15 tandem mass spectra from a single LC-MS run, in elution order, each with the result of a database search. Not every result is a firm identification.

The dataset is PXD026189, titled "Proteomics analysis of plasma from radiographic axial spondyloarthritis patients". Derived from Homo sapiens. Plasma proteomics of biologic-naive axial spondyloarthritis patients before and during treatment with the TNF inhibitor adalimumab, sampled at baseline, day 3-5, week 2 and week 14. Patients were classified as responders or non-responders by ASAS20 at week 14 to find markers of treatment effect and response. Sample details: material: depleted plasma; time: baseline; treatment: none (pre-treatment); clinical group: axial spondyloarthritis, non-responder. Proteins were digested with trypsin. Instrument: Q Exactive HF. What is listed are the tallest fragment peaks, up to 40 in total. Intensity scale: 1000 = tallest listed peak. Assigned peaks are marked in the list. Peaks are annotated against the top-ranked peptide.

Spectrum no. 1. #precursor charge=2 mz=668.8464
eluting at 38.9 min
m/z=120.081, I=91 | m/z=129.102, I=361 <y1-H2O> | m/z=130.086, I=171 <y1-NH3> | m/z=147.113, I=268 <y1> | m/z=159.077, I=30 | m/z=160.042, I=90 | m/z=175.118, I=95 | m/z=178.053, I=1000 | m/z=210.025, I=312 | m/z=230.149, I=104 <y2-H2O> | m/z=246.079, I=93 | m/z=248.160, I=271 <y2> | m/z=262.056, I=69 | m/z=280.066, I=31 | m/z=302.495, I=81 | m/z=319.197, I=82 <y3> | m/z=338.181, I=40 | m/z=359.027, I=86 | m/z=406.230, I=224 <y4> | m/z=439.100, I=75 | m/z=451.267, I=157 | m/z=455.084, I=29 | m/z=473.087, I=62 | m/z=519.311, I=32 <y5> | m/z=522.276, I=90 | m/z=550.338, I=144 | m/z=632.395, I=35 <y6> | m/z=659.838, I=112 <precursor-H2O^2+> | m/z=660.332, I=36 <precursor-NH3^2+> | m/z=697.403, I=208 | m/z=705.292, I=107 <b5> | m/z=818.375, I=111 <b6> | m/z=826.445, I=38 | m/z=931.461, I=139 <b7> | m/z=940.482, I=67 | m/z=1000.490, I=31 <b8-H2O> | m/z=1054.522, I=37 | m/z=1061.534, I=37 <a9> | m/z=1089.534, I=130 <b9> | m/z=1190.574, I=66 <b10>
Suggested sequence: TW[+31.9898]RNDLISATK
Chance of being right: 85%
PTMs: dioxidation on W2 | Monoisotopic mass: 1335.6783 Da | Bond coverage: 6 of 10

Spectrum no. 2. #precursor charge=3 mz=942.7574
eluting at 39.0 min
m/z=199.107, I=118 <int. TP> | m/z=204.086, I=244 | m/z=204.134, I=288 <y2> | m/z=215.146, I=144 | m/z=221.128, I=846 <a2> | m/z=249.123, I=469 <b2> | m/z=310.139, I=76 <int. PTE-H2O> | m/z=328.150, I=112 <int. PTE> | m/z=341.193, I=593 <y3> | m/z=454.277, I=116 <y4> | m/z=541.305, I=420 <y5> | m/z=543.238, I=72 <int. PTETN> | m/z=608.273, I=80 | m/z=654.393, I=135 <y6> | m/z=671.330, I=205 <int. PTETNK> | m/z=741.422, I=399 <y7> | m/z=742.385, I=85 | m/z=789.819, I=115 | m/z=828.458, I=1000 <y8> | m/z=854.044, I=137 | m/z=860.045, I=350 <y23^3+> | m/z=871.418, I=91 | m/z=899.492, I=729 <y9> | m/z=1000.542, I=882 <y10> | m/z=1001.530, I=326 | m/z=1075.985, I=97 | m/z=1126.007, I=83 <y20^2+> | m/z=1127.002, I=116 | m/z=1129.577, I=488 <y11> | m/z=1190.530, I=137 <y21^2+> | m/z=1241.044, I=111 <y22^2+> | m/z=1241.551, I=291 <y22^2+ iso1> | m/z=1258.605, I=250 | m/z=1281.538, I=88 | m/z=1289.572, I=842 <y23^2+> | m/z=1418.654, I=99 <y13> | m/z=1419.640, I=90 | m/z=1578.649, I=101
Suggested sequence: FTPTETNKAEQ[+0.9840]C[+57.0215]C[+57.0215]EETASSISLHGK
Chance of being right: 50%
Alternatives: FTPTETN[+0.9840]KAEQC[+57.0215]C[+57.0215]EETASSISLHGK - 40%

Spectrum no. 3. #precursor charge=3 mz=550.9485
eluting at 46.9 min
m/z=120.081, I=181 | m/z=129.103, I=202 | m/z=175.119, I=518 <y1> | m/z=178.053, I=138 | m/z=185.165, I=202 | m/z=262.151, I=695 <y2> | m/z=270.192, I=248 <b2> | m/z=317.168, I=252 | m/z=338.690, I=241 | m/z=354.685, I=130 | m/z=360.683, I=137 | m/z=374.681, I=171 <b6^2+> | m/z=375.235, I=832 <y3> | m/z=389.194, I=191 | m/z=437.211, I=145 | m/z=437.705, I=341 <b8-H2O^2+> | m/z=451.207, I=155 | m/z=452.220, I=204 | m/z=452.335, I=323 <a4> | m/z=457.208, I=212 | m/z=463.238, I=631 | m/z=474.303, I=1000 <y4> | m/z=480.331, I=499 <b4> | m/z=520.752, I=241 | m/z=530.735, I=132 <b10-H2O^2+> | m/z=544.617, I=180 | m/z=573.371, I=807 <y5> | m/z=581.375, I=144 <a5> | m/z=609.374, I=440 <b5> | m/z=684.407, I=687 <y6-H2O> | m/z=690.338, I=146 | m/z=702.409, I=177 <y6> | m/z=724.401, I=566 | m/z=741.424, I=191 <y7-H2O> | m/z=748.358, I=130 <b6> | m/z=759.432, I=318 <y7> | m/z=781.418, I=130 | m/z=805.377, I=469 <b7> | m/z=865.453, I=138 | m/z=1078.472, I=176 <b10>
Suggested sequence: RIPIEDGSGEVVLSR + an aluminium ion in place of three protons (+23.958 Da) (site open)
Chance of being right: 90%

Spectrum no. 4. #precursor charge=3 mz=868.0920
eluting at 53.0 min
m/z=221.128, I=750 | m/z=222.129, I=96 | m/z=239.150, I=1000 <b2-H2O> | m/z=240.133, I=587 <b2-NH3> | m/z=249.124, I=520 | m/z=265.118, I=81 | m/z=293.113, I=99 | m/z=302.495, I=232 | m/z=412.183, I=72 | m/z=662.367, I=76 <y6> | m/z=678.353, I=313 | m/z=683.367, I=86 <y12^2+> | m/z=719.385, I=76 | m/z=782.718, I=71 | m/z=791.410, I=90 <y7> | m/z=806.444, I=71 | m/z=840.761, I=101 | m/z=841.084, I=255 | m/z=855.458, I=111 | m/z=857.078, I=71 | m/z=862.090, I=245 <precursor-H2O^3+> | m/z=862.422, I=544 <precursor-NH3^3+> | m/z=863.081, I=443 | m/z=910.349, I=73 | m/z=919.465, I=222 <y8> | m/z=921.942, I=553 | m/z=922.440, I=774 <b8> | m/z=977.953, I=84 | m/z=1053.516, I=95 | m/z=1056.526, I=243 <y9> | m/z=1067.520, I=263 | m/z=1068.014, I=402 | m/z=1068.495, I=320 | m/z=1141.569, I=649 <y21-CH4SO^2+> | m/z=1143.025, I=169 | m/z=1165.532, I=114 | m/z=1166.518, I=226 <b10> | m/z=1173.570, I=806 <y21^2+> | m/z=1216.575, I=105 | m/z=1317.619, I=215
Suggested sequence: QKPDGVFQEDAPVIHQEM[+15.9949]IGGLR, carrying a sodium ion in place of a proton (+21.982 Da) at an undetermined site
Chance of being right: 40%

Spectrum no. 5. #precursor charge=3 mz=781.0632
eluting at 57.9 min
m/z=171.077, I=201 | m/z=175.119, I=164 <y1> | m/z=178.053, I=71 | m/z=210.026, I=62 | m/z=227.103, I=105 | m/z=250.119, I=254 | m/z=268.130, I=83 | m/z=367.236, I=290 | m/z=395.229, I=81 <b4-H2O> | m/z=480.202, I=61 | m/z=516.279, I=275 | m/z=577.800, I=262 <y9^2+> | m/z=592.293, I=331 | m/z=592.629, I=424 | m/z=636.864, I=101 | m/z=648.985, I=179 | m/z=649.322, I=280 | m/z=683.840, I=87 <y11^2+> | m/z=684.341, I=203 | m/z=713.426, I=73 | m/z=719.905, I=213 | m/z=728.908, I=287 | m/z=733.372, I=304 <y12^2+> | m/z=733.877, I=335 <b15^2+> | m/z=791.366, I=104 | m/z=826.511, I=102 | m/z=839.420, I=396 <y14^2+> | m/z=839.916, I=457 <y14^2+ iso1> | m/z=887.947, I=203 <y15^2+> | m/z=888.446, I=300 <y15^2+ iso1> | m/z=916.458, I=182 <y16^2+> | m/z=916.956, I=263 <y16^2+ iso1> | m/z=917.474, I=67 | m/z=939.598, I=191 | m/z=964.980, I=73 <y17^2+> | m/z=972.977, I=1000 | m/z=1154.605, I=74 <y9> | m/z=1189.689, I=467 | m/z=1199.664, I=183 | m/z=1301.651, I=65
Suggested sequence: Q[+0.9840]LGLPGPPDVPDHAAYHPFRR
Chance of being right: 40%

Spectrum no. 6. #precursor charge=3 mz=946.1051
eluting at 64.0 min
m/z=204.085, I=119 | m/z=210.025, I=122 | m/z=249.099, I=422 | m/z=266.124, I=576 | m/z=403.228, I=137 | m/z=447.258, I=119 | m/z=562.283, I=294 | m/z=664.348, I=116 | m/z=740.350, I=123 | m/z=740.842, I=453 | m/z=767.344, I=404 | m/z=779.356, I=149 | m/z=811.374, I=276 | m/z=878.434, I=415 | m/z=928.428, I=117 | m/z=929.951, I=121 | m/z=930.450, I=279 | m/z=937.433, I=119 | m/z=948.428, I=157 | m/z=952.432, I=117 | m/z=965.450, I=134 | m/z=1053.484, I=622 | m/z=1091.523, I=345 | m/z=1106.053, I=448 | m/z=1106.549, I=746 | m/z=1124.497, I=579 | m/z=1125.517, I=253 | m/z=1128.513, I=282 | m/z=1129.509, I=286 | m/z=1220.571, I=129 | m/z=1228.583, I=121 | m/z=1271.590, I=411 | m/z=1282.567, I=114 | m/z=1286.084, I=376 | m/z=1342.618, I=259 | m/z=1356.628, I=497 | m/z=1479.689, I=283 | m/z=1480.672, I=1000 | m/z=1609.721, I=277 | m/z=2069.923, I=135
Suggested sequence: none found

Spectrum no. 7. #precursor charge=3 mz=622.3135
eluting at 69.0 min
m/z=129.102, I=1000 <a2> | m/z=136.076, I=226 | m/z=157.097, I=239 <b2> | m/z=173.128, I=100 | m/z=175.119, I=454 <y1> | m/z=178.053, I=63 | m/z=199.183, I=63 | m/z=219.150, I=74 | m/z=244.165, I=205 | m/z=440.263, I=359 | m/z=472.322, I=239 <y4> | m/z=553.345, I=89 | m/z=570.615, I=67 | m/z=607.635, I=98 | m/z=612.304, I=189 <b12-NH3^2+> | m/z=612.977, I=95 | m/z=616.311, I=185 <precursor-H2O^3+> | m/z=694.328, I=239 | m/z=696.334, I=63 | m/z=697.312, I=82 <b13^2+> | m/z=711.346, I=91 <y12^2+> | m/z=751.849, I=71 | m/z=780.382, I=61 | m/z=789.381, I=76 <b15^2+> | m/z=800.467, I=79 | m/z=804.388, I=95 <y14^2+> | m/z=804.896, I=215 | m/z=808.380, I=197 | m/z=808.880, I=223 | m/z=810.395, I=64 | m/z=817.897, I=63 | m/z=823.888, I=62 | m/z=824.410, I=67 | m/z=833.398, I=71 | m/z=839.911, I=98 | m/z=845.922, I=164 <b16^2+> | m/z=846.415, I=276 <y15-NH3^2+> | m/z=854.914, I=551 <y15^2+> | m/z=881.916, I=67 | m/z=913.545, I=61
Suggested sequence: GVTSVSQIFHSPDLAIR plus a calcium ion in place of two protons (+37.947 Da), site not determined
Chance of being right: 40%

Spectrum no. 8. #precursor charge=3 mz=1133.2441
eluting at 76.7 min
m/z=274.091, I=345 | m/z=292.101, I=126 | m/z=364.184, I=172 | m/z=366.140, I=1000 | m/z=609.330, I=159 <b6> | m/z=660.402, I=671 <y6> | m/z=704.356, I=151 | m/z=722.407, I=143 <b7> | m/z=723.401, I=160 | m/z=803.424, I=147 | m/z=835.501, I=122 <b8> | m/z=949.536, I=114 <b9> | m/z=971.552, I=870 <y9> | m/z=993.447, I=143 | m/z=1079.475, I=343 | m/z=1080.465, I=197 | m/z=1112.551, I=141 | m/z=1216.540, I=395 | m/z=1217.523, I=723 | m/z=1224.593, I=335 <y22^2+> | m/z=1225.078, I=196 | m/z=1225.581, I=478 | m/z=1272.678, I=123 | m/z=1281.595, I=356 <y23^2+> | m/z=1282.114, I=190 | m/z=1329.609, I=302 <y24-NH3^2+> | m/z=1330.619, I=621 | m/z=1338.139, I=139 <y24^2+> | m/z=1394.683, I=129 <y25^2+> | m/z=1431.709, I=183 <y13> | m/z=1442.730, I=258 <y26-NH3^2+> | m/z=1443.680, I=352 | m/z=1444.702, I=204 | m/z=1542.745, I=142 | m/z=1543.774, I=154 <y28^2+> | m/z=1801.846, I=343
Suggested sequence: VPNQGIIINPM[+15.9949]LSDETNIC[+57.0215]N[+0.9840]GKPVDGLTTLR with an M+1 precursor
Chance of being right: 90%
PTMs: oxidation on M11, carbamidomethylation on C19 and deamidation on N20 | Monoisotopic mass: 3395.7065 Da | Bond coverage: 8 of 30

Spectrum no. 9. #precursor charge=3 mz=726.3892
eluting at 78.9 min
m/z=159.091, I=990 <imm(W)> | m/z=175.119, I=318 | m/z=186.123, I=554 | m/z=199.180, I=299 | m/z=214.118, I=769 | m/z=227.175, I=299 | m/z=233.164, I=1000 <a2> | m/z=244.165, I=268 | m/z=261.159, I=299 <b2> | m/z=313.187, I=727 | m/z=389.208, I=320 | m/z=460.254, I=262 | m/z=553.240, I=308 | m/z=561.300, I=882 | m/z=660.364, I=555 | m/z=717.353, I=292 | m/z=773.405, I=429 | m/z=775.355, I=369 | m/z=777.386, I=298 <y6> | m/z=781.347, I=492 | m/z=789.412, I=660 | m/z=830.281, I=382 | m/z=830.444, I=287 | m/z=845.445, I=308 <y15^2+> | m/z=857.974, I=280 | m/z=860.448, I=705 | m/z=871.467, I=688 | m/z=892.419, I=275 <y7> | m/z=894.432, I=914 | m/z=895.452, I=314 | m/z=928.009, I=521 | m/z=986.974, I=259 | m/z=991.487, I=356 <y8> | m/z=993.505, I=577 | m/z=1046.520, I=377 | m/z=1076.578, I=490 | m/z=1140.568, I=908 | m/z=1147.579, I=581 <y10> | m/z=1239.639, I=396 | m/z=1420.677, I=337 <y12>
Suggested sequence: FIQVGVISWGVVDVC[+57.0215]KNQ[+0.9840]K
Chance of being right: 50%
Alternatives: FIQVGVISWGVVDVC[+57.0215]KN[+0.9840]QK - 30%

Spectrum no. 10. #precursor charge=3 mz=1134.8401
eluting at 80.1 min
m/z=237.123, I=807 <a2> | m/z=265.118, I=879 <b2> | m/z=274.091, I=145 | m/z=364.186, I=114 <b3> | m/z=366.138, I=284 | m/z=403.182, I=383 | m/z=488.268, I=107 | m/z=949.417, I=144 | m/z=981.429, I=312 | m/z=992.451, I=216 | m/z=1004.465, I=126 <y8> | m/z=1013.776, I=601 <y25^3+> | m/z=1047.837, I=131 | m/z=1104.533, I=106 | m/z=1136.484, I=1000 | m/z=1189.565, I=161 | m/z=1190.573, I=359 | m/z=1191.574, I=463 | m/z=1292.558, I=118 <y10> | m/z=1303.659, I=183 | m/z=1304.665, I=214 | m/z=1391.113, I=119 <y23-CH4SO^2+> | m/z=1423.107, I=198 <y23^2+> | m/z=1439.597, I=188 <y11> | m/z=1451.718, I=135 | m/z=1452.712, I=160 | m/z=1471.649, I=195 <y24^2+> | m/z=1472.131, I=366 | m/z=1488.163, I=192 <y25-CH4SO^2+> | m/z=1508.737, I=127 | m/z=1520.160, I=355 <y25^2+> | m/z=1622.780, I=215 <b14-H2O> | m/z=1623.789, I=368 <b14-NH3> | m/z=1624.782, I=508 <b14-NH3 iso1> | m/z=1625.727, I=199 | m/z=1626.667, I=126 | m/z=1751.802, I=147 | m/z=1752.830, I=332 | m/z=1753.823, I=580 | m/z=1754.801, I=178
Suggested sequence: TYVPPPFSQDLFTFHADM[+15.9949]C[+57.0215]QSQ[+0.9840]NEELQR
Chance of being right: 35%
Alternatives: TYVPPPFSQDLFTFHADM[+15.9949]C[+57.0215]QSQNEELQ[+0.9840]R - 30%; TYVPPPFSQDLFTFHADM[+15.9949]C[+57.0215]QSQN[+0.9840]EELQR - 25%

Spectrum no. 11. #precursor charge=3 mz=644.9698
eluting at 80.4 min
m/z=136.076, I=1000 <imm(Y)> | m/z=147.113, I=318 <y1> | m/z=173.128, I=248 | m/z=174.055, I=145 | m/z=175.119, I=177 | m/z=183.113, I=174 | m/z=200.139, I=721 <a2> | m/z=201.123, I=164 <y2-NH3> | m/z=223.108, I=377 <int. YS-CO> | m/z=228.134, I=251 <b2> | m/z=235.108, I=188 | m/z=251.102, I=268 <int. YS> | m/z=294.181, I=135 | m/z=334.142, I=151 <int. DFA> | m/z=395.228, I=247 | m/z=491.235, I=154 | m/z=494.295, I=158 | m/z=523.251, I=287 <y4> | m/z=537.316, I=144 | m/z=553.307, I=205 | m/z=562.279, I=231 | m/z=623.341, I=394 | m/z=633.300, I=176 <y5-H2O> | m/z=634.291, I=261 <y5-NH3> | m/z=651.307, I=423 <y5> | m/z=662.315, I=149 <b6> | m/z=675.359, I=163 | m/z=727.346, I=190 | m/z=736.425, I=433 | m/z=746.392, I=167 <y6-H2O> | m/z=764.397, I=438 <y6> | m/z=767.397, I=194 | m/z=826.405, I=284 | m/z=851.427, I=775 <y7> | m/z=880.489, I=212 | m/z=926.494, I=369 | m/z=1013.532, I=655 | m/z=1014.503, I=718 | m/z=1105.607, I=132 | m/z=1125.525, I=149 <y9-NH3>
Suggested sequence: NLTDFAEQYSIQDW[+3.9949]AK
Chance of being right: 85%
PTMs: oxidation to kynurenine on W14 | Monoisotopic mass: 1931.8901 Da | Bond coverage: 7 of 15

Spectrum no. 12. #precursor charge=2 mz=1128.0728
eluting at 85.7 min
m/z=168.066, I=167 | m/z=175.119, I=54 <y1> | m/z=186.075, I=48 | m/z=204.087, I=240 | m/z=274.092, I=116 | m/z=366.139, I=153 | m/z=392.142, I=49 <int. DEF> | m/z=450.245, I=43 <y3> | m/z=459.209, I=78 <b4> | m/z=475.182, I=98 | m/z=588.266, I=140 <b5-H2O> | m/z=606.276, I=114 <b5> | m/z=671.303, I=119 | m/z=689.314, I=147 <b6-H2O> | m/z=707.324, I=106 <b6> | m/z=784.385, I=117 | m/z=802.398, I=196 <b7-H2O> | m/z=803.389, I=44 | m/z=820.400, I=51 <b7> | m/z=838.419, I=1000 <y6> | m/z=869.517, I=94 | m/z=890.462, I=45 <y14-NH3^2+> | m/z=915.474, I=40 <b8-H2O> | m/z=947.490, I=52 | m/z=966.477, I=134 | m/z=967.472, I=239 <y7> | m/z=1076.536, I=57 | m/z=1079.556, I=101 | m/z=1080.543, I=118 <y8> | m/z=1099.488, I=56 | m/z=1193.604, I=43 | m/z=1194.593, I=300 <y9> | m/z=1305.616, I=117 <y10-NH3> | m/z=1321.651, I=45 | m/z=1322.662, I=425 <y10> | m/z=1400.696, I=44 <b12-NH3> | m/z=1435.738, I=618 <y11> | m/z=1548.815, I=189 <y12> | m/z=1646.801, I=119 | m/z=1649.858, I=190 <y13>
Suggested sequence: TLDEFTIIQNLQ[+0.9840]PQYQFR
Chance of being right: 40%
Alternatives: TLDEFTIIQN[+0.9840]LQPQYQFR - 35%; TLDEFTIIQ[+0.9840]NLQPQYQFR - 15%

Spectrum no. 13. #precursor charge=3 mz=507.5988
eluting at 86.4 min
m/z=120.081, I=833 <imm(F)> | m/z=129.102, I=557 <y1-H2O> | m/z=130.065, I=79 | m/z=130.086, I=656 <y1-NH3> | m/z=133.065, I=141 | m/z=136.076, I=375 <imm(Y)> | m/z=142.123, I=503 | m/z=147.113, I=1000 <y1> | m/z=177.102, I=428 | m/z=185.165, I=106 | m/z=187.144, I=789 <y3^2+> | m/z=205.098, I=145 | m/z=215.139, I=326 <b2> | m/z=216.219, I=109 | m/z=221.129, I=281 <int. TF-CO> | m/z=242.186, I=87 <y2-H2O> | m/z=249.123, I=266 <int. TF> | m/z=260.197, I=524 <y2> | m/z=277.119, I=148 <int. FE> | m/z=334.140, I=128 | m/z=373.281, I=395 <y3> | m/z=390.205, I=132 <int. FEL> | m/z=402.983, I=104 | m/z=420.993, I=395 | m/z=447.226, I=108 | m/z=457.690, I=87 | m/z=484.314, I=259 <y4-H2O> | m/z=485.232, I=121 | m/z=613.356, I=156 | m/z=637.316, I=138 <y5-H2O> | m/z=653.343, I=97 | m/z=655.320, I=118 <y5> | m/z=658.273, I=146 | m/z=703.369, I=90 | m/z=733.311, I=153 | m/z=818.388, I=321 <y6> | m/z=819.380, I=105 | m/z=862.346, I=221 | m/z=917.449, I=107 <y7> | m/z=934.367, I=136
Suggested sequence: ITFELVYEELLK + an aluminium ion in place of three protons (+23.958 Da) (site open)
Chance of being right: 90%

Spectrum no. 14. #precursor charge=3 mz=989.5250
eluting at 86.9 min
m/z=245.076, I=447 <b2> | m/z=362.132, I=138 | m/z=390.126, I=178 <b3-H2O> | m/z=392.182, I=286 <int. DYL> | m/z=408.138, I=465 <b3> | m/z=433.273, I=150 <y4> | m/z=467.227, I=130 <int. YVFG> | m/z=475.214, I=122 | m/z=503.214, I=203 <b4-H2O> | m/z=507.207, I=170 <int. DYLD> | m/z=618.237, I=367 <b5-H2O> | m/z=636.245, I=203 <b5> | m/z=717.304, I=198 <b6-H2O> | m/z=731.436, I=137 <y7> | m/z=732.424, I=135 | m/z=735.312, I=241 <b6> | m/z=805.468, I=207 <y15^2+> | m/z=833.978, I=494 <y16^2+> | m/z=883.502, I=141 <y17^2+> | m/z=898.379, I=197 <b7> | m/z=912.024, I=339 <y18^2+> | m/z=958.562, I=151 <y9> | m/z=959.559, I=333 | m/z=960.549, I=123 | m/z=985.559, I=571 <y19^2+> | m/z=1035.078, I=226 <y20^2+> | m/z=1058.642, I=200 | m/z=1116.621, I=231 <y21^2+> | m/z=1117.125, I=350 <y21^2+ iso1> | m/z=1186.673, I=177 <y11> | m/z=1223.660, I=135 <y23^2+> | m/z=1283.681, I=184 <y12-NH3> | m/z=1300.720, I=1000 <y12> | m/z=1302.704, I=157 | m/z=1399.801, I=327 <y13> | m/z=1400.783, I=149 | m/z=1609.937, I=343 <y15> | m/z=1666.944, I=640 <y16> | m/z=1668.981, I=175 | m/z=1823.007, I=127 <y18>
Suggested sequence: EDYLDVYVFGVGPLVNQ[+0.9840]VNINALASKK
Chance of being right: 70%
Alternatives: EDYLDVYVFGVGPLVNQVN[+0.9840]INALASKK - 10%; EDYLDVYVFGVGPLVNQVNIN[+0.9840]ALASKK - 10%

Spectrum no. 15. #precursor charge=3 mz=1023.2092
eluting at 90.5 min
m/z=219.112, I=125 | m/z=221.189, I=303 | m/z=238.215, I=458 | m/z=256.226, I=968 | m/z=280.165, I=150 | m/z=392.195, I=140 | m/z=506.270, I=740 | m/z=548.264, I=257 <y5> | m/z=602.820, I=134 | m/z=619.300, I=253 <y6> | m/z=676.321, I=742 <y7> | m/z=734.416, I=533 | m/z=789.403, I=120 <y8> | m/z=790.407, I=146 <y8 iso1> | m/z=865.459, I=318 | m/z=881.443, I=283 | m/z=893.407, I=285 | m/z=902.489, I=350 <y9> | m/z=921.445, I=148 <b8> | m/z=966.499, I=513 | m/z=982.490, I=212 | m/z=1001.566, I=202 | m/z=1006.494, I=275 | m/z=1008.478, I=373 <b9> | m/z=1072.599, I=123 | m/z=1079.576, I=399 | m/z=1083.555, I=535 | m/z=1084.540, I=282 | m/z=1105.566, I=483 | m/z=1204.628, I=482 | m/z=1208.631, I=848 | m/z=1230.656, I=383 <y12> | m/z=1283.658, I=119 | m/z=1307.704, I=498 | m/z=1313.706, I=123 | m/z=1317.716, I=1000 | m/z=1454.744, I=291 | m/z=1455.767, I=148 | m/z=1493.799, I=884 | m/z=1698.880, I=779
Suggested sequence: KVETNMAFSPFSIASLLTQVLLGAGENTK with an M+1 precursor
Chance of being right: 80%